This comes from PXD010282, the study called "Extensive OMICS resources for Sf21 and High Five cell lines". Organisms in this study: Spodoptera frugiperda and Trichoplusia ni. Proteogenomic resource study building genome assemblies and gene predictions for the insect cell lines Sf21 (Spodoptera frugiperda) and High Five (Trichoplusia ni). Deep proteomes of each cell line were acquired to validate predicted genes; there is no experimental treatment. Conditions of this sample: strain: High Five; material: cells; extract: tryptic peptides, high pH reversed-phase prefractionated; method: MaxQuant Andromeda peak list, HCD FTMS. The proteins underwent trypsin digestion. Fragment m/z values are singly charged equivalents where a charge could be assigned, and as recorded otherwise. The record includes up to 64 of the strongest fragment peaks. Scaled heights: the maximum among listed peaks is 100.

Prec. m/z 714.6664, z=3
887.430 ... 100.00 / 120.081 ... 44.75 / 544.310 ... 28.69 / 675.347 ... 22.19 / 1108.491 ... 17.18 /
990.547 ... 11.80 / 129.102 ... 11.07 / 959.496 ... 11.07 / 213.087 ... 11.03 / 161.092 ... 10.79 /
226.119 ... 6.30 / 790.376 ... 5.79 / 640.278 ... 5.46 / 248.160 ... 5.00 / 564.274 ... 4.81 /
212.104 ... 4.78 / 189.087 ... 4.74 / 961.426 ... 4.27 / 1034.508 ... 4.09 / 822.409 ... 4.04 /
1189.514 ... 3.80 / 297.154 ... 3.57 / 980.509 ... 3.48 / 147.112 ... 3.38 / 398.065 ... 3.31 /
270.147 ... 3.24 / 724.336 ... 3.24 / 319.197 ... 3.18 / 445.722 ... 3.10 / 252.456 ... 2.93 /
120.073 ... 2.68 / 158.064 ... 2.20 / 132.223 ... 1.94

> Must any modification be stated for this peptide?
No, none to report.

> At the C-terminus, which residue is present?
Lysine [K].

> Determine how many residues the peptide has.
It has 18 residues.

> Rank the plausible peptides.
TSVDEKWDFFPDMPQATK (0.99)

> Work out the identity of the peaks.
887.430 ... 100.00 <y8> / 120.081 ... 44.75 <Imm-F> / 544.310 ... 28.69 <y5> / 675.347 ... 22.19 <y6> / 1108.491 ... 17.18 <b9> /
990.547 ... 11.80 <unknown> / 129.102 ... 11.07 <y1-H2O> / 959.496 ... 11.07 <unknown> / 213.087 ... 11.03 <int PD> / 161.092 ... 10.79 <a2> /
226.119 ... 6.30 <int PQ> / 790.376 ... 5.79 <y7> / 640.278 ... 5.46 <int PDMPQA> / 248.160 ... 5.00 <y2> / 564.274 ... 4.81 <unknown> /
212.104 ... 4.78 <unknown> / 189.087 ... 4.74 <b2> / 961.426 ... 4.27 <b8> / 1034.508 ... 4.09 <y9> / 822.409 ... 4.04 <unknown> /
1189.514 ... 3.80 <unknown> / 297.154 ... 3.57 <int PQA> / 980.509 ... 3.48 <unknown> / 147.112 ... 3.38 <y1> / 398.065 ... 3.31 <unknown> /
270.147 ... 3.24 <b3-H2O> / 724.336 ... 3.24 <unknown> / 319.197 ... 3.18 <y3> / 445.722 ... 3.10 <unknown> / 252.456 ... 2.93 <unknown> /
120.073 ... 2.68 <unknown> / 158.064 ... 2.20 <unknown> / 132.223 ... 1.94 <unknown>

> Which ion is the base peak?
It is y8 at m/z 887.430: the last 8 residues (PDMPQATK), charge 1+.

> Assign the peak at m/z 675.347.
m/z 675.347 is y6: the last 6 residues (MPQATK), charge 1+.